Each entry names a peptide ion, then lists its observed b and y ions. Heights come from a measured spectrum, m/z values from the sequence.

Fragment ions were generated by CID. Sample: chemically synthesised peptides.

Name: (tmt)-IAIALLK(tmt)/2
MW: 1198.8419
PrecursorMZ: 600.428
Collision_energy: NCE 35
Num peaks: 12
343.254 46 b1
376.276 100 y1
414.291 58 b2
429.305 2 y6(2+)
489.360 55 y2
527.375 64 b3
602.444 1 y3
673.481 65 y4
711.497 33 b5
786.565 27 y5
824.581 31 b6
857.602 65 y6

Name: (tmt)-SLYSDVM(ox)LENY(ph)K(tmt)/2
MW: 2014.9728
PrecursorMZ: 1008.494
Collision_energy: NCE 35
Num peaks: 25
317.202 7 b1
376.276 16 y1
430.286 19 b2
593.350 22 b3
611.293 2 y7(2+)
619.305 10 y2
668.807 1 y8(2+)
680.382 14 b4
733.348 33 y3
795.409 100 b5
850.396 4 y11(2+)
862.391 10 y4
894.477 37 b6
975.475 56 y5
1041.512 16 b7
1122.510 16 y6
1154.596 12 b8
1221.579 41 y7
1283.639 18 b9
1336.606 8 y8
1397.682 4 b10
1423.638 16 y9
1586.701 8 y10
1640.712 7 b11
1699.785 6 y11

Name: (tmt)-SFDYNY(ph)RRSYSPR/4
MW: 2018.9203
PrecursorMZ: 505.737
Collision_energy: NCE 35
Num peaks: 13
359.204 2 y3
388.849 1 y8(3+)
426.863 1 y9(3+)
464.271 2 b2
471.217 3 b8(3+)
481.217 100 y10(3+)
522.267 1 y4
579.298 34 b3
582.769 2 y8(2+)
583.593 2 b11(3+)
609.299 2 y5
615.943 2 b12(3+)
639.791 2 y9(2+)

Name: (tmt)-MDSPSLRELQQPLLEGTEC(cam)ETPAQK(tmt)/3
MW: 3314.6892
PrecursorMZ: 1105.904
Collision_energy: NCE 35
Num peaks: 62
361.211 4 b1
376.276 21 y1
451.761 1 y6(2+)
476.238 53 b2
504.334 14 y2
508.773 2 b7(2+)
531.776 2 y7(2+)
563.270 10 b3
573.295 4 b8(2+)
575.371 6 y3
596.297 1 y8(2+)
629.837 4 b9(2+)
646.821 2 y9(2+)
660.322 2 b4
672.424 89 y4
675.332 2 y10(2+)
693.866 6 b10(2+)
747.354 7 b5
757.895 28 b11(2+)
773.472 33 y5
796.395 2 y12(2+)
806.422 21 b12(2+)
852.937 4 y13(2+)
860.439 10 b6
862.964 33 b13(2+)
901.464 11 y14(2+)
902.514 26 y6
919.506 62 b14(2+)
965.493 4 y15(2+)
984.027 98 b15(2+)
1012.538 20 b16(2+)
1016.540 10 b7
1029.522 6 y16(2+)
1062.545 57 y7
1127.583 25 b18(2+)
1145.582 4 b8
1150.586 1 y18(2+)
1191.588 16 y8
1207.598 12 b19(2+)
1228.636 5 y19(2+)
1258.666 16 b9
1272.120 42 b20(2+)
1285.178 2 y20(2+)
1292.635 12 y9
1322.643 37 b21(2+)
1328.694 10 y21(2+)
1349.657 52 y10
1371.170 5 b22(2+)
1377.221 11 y22(2+)
1386.725 12 b10
1406.688 12 b23(2+)
1420.737 100 y23(2+)
1470.718 16 b24(2+)
1478.250 5 y24(2+)
1478.699 32 y11
1514.783 31 b11
1591.783 9 y12
1704.868 4 y13
1724.920 4 b13
1801.920 14 y14
1838.004 6 b14
1967.047 4 b15

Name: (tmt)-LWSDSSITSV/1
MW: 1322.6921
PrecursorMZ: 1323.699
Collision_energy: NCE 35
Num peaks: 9
529.334 16 b2
616.366 10 b3
731.393 100 b4
818.425 24 b5
905.457 70 b6
981.452 6 y9
1018.541 88 b7
1119.588 83 b8
1206.620 44 b9

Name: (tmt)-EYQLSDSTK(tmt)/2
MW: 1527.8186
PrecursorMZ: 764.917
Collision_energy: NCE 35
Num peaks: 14
359.213 19 b1
376.276 14 y1
477.323 6 y2
522.276 15 b2
564.355 100 y3
650.335 45 b3
679.382 10 y4
850.451 10 b5
879.498 24 y6
965.478 100 b6
1007.557 10 y7
1052.510 6 b7
1153.557 5 b8
1170.620 28 y8

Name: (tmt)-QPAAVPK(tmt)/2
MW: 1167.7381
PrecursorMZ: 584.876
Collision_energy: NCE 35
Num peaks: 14
357.739 4 y5(2+)
358.229 74 b1
376.276 7 y1
406.266 1 y6(2+)
455.282 3 b2
473.328 90 y2
526.319 8 b3
572.397 10 y3
597.356 14 b4
643.434 7 y4
696.424 31 b5
714.471 2 y5
793.477 3 b6
811.524 100 y6

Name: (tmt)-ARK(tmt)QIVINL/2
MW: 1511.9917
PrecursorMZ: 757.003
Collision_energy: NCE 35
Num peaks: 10
301.207 100 b1
359.229 2 y3
457.308 34 b2
471.816 6 b4(2+)
528.853 20 y7(2+)
577.892 40 b6(2+)
634.434 38 b7(2+)
691.456 86 b8(2+)
1055.709 2 b5
1154.777 2 b6

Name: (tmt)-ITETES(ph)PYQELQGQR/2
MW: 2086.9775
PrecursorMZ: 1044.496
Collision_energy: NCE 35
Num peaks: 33
303.178 2 y2
343.254 6 b1
360.199 5 y3
429.725 2 y7(2+)
444.302 4 b2
488.258 7 y4
511.257 1 y8(2+)
559.783 4 y9(2+)
573.345 10 b3
601.342 15 y5
643.282 4 y10(2+)
674.392 9 b4
730.384 14 y6
758.327 5 y12(2+)
803.435 25 b5
822.849 7 y13(2+)
858.443 14 y7
873.373 31 y14(2+)
970.433 16 b6
1021.506 25 y8
1067.486 4 b7
1118.559 100 y9
1230.549 6 b8
1285.557 8 y10
1358.608 8 b9
1414.600 2 y11
1487.650 7 b10
1515.648 4 y12
1600.734 4 b11
1644.690 1 y13
1728.793 4 b12
1745.738 4 y14
1913.873 4 b14

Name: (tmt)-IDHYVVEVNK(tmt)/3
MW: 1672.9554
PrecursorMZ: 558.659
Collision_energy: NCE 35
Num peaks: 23
295.197 1 y3(2+)
298.174 4 b3(2+)
343.254 2 b1
359.718 1 y4(2+)
376.276 15 y1
379.705 30 b4(2+)
409.253 8 y5(2+)
429.240 45 b5(2+)
458.281 5 b2
478.774 46 b6(2+)
490.319 49 y2
540.319 20 y7(2+)
543.295 100 b7(2+)
589.387 26 y3
592.829 31 b8(2+)
595.340 8 b3
649.851 7 b9(2+)
718.430 22 y4
758.403 14 b4
817.498 20 y5
857.472 7 b5
916.567 3 y6
956.540 2 b6

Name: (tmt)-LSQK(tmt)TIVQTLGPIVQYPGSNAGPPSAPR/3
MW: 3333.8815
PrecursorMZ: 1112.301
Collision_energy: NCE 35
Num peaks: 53
376.706 10 y8(2+)
565.371 10 b6(2+)
614.905 15 b7(2+)
624.346 10 y6
635.812 10 y13(2+)
678.934 20 b8(2+)
681.368 20 y7
699.842 10 y14(2+)
729.458 30 b9(2+)
749.376 10 y15(2+)
752.405 10 y8
786.000 65 b10(2+)
805.918 10 y16(2+)
814.511 65 b11(2+)
854.444 25 y17(2+)
863.037 10 b12(2+)
866.448 15 y9
882.955 10 y18(2+)
915.603 10 b4
919.579 80 b13(2+)
939.497 15 y19(2+)
953.480 10 y10
969.114 55 b14(2+)
990.021 25 y20(2+)
1010.501 10 y11
1016.650 10 b5
1033.143 100 b15(2+)
1103.584 10 y22(2+)
1107.554 15 y12
1129.734 10 b6
1163.201 10 b17(2+)
1191.712 5 b18(2+)
1210.650 5 y24(2+)
1228.803 15 b7
1235.228 15 b19(2+)
1270.617 55 y13
1292.249 10 b20(2+)
1327.768 25 b21(2+)
1356.278 25 b22(2+)
1356.861 25 b8
1398.676 40 y14
1404.805 10 b23(2+)
1457.909 20 b9
1496.824 15 y27(2+)
1497.745 30 y15
1570.993 30 b10
1580.892 25 b27(2+)
1610.828 5 y16
1628.015 30 b11
1707.881 25 y17
1764.903 35 y18
1877.987 5 y19
1979.035 5 y20

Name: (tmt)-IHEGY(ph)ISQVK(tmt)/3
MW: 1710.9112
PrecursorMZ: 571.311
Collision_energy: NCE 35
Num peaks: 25
302.205 2 y3(2+)
333.692 4 b4(2+)
343.254 2 b1
345.721 2 y4(2+)
376.276 74 y1
402.263 2 y5(2+)
455.207 100 b5(2+)
475.344 57 y2
480.313 7 b2
511.749 46 b6(2+)
523.778 3 y6(2+)
552.289 4 y7(2+)
555.265 28 b7(2+)
603.403 24 y3
609.356 5 b3
616.810 1 y8(2+)
619.294 31 b8(2+)
666.377 2 b4
668.829 26 b9(2+)
685.339 2 y9(2+)
690.435 42 y4
803.519 5 y5
909.407 8 b5
1022.491 8 b6
1109.523 2 b7

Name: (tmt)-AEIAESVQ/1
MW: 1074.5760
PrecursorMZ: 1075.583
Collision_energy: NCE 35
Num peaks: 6
430.250 30 b2
543.334 33 b3
614.371 39 b4
743.414 88 b5
830.446 100 b6
929.514 93 b7